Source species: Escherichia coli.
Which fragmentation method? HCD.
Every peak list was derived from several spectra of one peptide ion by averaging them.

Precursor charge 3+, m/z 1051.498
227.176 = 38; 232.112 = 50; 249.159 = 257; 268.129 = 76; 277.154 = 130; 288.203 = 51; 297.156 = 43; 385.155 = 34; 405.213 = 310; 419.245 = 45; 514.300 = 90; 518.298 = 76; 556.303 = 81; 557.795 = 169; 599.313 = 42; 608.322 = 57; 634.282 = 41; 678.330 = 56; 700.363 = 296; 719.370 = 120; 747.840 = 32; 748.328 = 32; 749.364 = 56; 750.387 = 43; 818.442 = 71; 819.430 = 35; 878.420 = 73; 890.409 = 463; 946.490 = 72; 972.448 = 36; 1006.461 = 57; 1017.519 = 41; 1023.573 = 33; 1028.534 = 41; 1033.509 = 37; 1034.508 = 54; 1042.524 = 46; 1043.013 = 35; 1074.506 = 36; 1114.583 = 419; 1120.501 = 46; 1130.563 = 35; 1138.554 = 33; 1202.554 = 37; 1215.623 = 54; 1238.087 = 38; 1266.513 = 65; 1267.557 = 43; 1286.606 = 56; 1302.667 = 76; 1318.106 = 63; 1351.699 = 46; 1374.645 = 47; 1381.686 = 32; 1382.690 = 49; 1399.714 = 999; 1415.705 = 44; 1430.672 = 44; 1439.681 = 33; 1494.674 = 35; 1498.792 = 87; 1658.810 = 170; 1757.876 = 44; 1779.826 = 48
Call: YLQLC(cam)AEQNM(ox)QVC(cam)VPSTPAQVYHMLR
Probability: 99%
Modifications: carbamidomethylation on C5, oxidation on M10 and carbamidomethylation on C13
Molecular formula: C135H214N38O41S4
Share of listed intensity explained: 73%
Cleavages seen: 23 of 25
Source protein: 2-oxoglutarate dehydrogenase E1 component (sucA, P0AFG3)
Protein positions: 737-762
Stretches of unproven order: Y1-L2, L25-R26
Ion assignments:
227.176 = 38 [none]; 232.112 = 50 [none]; 249.159 = 257 [a2]; 268.129 = 76 [none]; 277.154 = 130 [b2]; 288.203 = 51 [y2]; 297.156 = 43 [int PAQ]; 385.155 = 34 [none]; 405.213 = 310 [b3]; 419.245 = 45 [y3]; 514.300 = 90 [none]; 518.298 = 76 [b4]; 556.303 = 81 [y4]; 557.795 = 169 [y9++]; 599.313 = 42 [y10-H2O++]; 608.322 = 57 [y10++]; 634.282 = 41 [none]; 678.330 = 56 [b5]; 700.363 = 296 [y12++]; 719.370 = 120 [y5]; 747.840 = 32 [none]; 748.328 = 32 [none]; 749.364 = 56 [b6]; 750.387 = 43 [none]; 818.442 = 71 [y6]; 819.430 = 35 [none]; 878.420 = 73 [b7]; 890.409 = 463 [none]; 946.490 = 72 [y7]; 972.448 = 36 [none]; 1006.461 = 57 [b8]; 1017.519 = 41 [y8]; 1023.573 = 33 [none]; 1028.534 = 41 [none]; 1033.509 = 37 [none]; 1034.508 = 54 [none]; 1042.524 = 46 [none]; 1043.013 = 35 [none]; 1074.506 = 36 [none]; 1114.583 = 419 [y9]; 1120.501 = 46 [b9]; 1130.563 = 35 [none]; 1138.554 = 33 [none]; 1202.554 = 37 [y20++]; 1215.623 = 54 [y10]; 1238.087 = 38 [y21++]; 1266.513 = 65 [none]; 1267.557 = 43 [b10]; 1286.606 = 56 [none]; 1302.667 = 76 [y11]; 1318.106 = 63 [y22++]; 1351.699 = 46 [none]; 1374.645 = 47 [y23++]; 1381.686 = 32 [y12-H2O]; 1382.690 = 49 [y12-NH3]; 1399.714 = 999 [y12]; 1415.705 = 44 [none]; 1430.672 = 44 [b12-CH4SO]; 1439.681 = 33 [none]; 1494.674 = 35 [b12]; 1498.792 = 87 [y13]; 1658.810 = 170 [y14]; 1757.876 = 44 [y15]; 1779.826 = 48 [none]